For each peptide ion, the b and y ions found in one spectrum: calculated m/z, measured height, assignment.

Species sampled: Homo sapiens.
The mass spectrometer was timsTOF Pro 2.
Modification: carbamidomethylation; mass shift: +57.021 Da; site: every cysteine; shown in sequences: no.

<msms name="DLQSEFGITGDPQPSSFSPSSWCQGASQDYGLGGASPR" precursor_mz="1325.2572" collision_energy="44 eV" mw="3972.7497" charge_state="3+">
<peaks>
<Peak mz="357.177" height="41" ann="b3"/>
<Peak mz="359.204" height="46" ann="y3"/>
<Peak mz="444.209" height="80" ann="b4"/>
<Peak mz="544.284" height="32" ann="y6"/>
<Peak mz="604.289" height="43" ann="y12++"/>
<Peak mz="657.368" height="45" ann="y7"/>
<Peak mz="714.389" height="100" ann="y8"/>
<Peak mz="720.320" height="37" ann="b6"/>
<Peak mz="732.347" height="80" ann="y15++"/>
<Peak mz="812.363" height="41" ann="y16++"/>
<Peak mz="890.425" height="40" ann="b8"/>
<Peak mz="905.402" height="14" ann="y17++"/>
<Peak mz="991.473" height="48" ann="b9"/>
<Peak mz="992.480" height="35" ann="y10"/>
<Peak mz="1040.961" height="49" ann="y20++"/>
<Peak mz="1084.477" height="48" ann="y21++"/>
<Peak mz="1120.538" height="52" ann="y11"/>
<Peak mz="1163.521" height="23" ann="b11"/>
<Peak mz="1201.527" height="64" ann="y23++"/>
<Peak mz="1207.570" height="45" ann="y12"/>
<Peak mz="1260.574" height="37" ann="b12"/>
<Peak mz="1278.607" height="54" ann="y13"/>
<Peak mz="1293.569" height="52" ann="y25++"/>
<Peak mz="1388.633" height="14" ann="b13"/>
<Peak mz="1492.149" height="38" ann="y29++"/>
<Peak mz="1599.215" height="59" ann="y31++"/>
</peaks>
</msms>

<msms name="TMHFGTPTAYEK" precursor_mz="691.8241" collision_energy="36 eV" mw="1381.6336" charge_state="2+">
<peaks>
<Peak mz="276.155" height="100" ann="y2"/>
<Peak mz="370.154" height="48" ann="b3"/>
<Peak mz="510.256" height="41" ann="y4"/>
<Peak mz="517.223" height="41" ann="b4"/>
<Peak mz="574.244" height="44" ann="b5"/>
<Peak mz="611.304" height="27" ann="y5"/>
<Peak mz="675.292" height="52" ann="b6"/>
<Peak mz="708.356" height="73" ann="y6"/>
<Peak mz="809.404" height="22" ann="y7"/>
<Peak mz="866.425" height="50" ann="y8"/>
<Peak mz="944.429" height="23" ann="b9"/>
<Peak mz="1013.494" height="81" ann="y9"/>
<Peak mz="1150.553" height="34" ann="y10"/>
<Peak mz="1236.535" height="51" ann="b11"/>
</peaks>
</msms>

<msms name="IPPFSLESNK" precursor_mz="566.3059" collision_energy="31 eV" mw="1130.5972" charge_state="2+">
<peaks>
<Peak mz="477.230" height="69" ann="y4"/>
<Peak mz="590.314" height="100" ann="y5"/>
<Peak mz="677.346" height="77" ann="y6"/>
<Peak mz="824.415" height="71" ann="y7"/>
<Peak mz="921.468" height="67" ann="y8"/>
<Peak mz="1018.520" height="48" ann="y9"/>
</peaks>
</msms>

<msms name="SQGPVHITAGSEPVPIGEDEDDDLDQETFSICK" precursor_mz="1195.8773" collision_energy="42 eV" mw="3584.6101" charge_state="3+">
<peaks>
<Peak mz="307.143" height="100" ann="y2"/>
<Peak mz="507.260" height="31" ann="y4"/>
<Peak mz="606.299" height="27" ann="b6"/>
<Peak mz="631.312" height="56" ann="b13++"/>
<Peak mz="680.846" height="69" ann="b14++"/>
<Peak mz="719.383" height="21" ann="b7"/>
<Peak mz="755.376" height="37" ann="y6"/>
<Peak mz="785.915" height="39" ann="b16++"/>
<Peak mz="814.426" height="55" ann="b17++"/>
<Peak mz="878.947" height="28" ann="b18++"/>
<Peak mz="884.418" height="55" ann="y7"/>
<Peak mz="891.468" height="31" ann="b9"/>
<Peak mz="936.460" height="60" ann="b19++"/>
<Peak mz="1012.477" height="41" ann="y8"/>
<Peak mz="1035.522" height="22" ann="b11"/>
<Peak mz="1113.473" height="4" ann="y19++"/>
<Peak mz="1116.009" height="48" ann="b22++"/>
<Peak mz="1164.564" height="59" ann="b12"/>
<Peak mz="1211.534" height="41" ann="y21++"/>
<Peak mz="1230.064" height="32" ann="b24++"/>
<Peak mz="1348.082" height="34" ann="y24++"/>
<Peak mz="1351.607" height="36" ann="b26++"/>
<Peak mz="1355.615" height="13" ann="y11"/>
<Peak mz="1360.686" height="23" ann="b14"/>
<Peak mz="1540.186" height="25" ann="b29++"/>
<Peak mz="1640.244" height="4" ann="b31++"/>
</peaks>
</msms>

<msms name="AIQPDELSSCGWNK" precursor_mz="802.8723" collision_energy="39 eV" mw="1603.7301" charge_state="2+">
<peaks>
<Peak mz="261.156" height="48" ann="y2"/>
<Peak mz="313.187" height="85" ann="b3"/>
<Peak mz="654.309" height="59" ann="b6"/>
<Peak mz="664.287" height="64" ann="y5"/>
<Peak mz="751.319" height="46" ann="y6"/>
<Peak mz="767.393" height="26" ann="b7"/>
<Peak mz="838.351" height="100" ann="y7"/>
<Peak mz="951.435" height="29" ann="y8"/>
<Peak mz="1195.505" height="33" ann="y10"/>
<Peak mz="1292.558" height="63" ann="y11"/>
<Peak mz="1420.616" height="21" ann="y12"/>
</peaks>
</msms>

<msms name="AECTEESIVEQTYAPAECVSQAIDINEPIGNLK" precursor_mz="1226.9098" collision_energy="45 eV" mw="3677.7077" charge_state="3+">
<peaks>
<Peak mz="361.118" height="48" ann="b3"/>
<Peak mz="431.261" height="100" ann="y4"/>
<Peak mz="591.208" height="80" ann="b5"/>
<Peak mz="613.343" height="73" ann="y11++"/>
<Peak mz="641.398" height="94" ann="y6"/>
<Peak mz="720.250" height="38" ann="b6"/>
<Peak mz="756.407" height="67" ann="y14++"/>
<Peak mz="807.283" height="47" ann="b7"/>
<Peak mz="884.484" height="29" ann="y8"/>
<Peak mz="920.367" height="82" ann="b8"/>
<Peak mz="950.478" height="85" ann="y17++"/>
<Peak mz="997.568" height="52" ann="y9"/>
<Peak mz="1019.435" height="66" ann="b9"/>
<Peak mz="1034.523" height="51" ann="y19++"/>
<Peak mz="1070.041" height="77" ann="y20++"/>
<Peak mz="1112.595" height="32" ann="y10"/>
<Peak mz="1148.478" height="42" ann="b10"/>
<Peak mz="1151.573" height="80" ann="y21++"/>
<Peak mz="1225.679" height="33" ann="y11"/>
<Peak mz="1266.126" height="81" ann="y23++"/>
<Peak mz="1276.536" height="38" ann="b11"/>
<Peak mz="1296.716" height="70" ann="y12"/>
<Peak mz="1330.647" height="96" ann="y24++"/>
<Peak mz="1380.182" height="82" ann="y25++"/>
<Peak mz="1511.806" height="61" ann="y14"/>
<Peak mz="1540.647" height="47" ann="b13"/>
</peaks>
</msms>

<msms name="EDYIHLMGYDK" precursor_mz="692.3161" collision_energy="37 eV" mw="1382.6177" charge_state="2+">
<peaks>
<Peak mz="262.140" height="38" ann="y2"/>
<Peak mz="408.140" height="74" ann="b3"/>
<Peak mz="482.225" height="56" ann="y4"/>
<Peak mz="613.265" height="48" ann="y5"/>
<Peak mz="658.283" height="58" ann="b5"/>
<Peak mz="726.349" height="27" ann="y6"/>
<Peak mz="771.367" height="100" ann="b6"/>
<Peak mz="863.408" height="53" ann="y7"/>
<Peak mz="959.429" height="13" ann="b8"/>
<Peak mz="976.492" height="58" ann="y8"/>
</peaks>
</msms>